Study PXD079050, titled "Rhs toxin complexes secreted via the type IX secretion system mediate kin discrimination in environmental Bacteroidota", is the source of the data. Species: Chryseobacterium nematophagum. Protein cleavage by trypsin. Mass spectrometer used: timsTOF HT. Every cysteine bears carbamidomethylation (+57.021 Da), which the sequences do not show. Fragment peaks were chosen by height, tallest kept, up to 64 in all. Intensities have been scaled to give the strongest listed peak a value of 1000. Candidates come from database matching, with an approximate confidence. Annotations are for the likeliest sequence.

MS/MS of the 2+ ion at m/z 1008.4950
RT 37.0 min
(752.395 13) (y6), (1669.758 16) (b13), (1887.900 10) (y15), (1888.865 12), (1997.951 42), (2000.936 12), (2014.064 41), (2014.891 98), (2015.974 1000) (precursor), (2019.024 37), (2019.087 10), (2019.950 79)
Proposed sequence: KWVDEEVNYTQNYLSK
P(correct): 60%
Runners-up: something unlisted [40%]